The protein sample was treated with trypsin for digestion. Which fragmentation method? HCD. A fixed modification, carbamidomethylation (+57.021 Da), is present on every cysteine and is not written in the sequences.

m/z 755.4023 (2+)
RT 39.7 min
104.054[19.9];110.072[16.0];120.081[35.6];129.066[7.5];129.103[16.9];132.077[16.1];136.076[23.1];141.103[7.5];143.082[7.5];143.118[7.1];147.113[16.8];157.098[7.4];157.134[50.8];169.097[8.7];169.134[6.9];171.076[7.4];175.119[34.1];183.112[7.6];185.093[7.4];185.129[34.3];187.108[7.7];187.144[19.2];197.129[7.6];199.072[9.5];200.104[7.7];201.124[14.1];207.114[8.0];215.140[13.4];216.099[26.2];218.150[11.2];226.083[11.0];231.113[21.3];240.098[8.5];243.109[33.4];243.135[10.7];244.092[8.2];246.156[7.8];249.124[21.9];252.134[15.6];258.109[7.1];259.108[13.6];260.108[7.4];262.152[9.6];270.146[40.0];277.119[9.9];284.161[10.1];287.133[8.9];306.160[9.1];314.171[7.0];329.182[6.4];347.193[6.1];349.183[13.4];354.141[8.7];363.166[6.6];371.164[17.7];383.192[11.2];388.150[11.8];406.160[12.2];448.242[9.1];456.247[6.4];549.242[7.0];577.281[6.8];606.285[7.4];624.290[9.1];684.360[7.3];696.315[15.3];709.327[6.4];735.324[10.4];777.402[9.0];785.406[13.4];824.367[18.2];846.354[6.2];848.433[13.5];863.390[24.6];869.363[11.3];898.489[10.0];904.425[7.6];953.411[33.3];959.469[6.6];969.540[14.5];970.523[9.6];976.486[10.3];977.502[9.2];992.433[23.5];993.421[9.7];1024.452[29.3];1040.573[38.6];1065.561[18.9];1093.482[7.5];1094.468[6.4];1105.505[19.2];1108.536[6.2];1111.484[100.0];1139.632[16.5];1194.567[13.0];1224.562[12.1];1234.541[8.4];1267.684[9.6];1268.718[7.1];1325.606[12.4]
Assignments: 1040.573 = y9, 175.119 = y1, 243.109 = b2, 104.054 = immonium M, 371.164 = b3, 1139.632 = y10, 110.072 = immonium H, 969.540 = y8, 785.406 = y6, 226.083 = b2-17, 898.489 = y7, 1267.684 = y11, 354.141 = b3-17, 684.360 = y5
Peptide: NQQVAALTHQMIR - firm
PTMs: none | Molecular formula: C63H108N22O19S | Monoisotopic mass: 1508.7882 Da | Mass error: +1.2 ppm | Cleavages seen: 8 of 12 | Residues the ladder does not order: N1-Q2, H9-I12